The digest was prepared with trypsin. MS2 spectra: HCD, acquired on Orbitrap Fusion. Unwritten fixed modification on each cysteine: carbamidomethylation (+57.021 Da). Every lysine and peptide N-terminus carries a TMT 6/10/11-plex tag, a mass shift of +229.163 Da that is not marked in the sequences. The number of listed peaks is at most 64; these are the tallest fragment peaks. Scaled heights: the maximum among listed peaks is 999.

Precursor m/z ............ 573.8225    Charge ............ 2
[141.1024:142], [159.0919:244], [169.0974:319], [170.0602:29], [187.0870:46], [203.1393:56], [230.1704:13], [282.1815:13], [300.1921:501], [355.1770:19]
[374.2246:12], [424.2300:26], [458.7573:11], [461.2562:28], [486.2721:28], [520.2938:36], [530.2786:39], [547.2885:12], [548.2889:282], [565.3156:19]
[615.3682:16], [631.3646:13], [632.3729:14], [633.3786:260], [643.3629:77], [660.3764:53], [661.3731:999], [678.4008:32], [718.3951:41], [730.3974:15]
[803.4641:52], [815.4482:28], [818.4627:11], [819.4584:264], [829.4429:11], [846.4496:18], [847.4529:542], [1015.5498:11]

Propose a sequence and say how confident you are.
GSSSLWPAL
Chance of being right: 99%

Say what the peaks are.
141.1024 -> int(PA-CO) | 159.0919 -> Imm-W | 169.0974 -> int(PA) | 203.1393 -> y2 | 230.1704 -> tag ion | 282.1815 -> y3-H2O | 300.1921 -> y3 | 355.1770 -> int(WPA) | 374.2246 -> b2 | 461.2562 -> b3 | 486.2721 -> y4 | 520.2938 -> a4 | 530.2786 -> b4-H2O | 548.2889 -> b4 | 633.3786 -> a5 | 643.3629 -> b5-H2O | 661.3731 -> b5 | 819.4584 -> a6 | 829.4429 -> b6-H2O | 847.4529 -> b6 | 1015.5498 -> b8